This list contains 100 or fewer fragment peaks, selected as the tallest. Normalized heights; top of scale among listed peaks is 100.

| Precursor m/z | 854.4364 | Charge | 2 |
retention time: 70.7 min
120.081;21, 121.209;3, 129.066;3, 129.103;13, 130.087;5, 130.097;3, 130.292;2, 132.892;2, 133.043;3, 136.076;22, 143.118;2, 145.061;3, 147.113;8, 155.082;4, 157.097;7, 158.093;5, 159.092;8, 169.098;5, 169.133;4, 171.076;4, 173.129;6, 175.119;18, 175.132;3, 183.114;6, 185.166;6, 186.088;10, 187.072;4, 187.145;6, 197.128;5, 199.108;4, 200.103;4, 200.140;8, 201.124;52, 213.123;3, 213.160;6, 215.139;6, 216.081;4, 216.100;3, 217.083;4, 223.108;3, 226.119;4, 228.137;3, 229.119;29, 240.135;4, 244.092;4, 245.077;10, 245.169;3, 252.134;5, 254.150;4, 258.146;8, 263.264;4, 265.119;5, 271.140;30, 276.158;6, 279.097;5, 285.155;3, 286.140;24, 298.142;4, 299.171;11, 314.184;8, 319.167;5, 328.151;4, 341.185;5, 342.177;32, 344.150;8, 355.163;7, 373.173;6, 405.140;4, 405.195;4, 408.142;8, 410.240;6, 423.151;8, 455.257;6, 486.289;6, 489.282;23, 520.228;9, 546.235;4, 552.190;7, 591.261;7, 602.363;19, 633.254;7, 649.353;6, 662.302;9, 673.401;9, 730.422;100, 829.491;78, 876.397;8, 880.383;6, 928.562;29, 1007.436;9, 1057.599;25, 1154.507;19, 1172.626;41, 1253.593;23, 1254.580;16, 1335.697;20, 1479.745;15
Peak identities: 129.066 (internal GA), 129.103 (internal VG-CO), 136.076 (immonium Y), 145.061 (internal GS), 157.097 (internal VG), 158.093 (y1-NH3+), 175.119 (y1+), 201.124 (a2+), 217.083 (internal DE-CO), 229.119 (b2+), 245.077 (internal DE), 258.146 (a3+), 279.097 (internal YD), 286.140 (b3+), 355.163 (b4-H2O+), 373.173 (b4+), 408.142 (internal YDE), 423.151 (internal GSYD), 489.282 (y4+), 602.363 (y5+), 633.254 (b6-H2O+), 673.401 (y6+), 730.422 (y7+), 829.491 (y8+), 928.562 (y9+), 1057.599 (y10+), 1172.626 (y11+), 1335.697 (y12+), 1479.745 (y14+)
What it could be:
1. DIGSYDEVVGAISNIR | 99%
Modifications: none; Molecular formula: C73H118N20O27; Monoisotopic mass: 1706.8475 Da; Matched intensity: 57%; Precursor neutral mass: 1706.858 Da; Residues the ladder does not order: D1-I2, S13-I15

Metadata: The digest was prepared with trypsin. The experiment used HCD for fragmentation.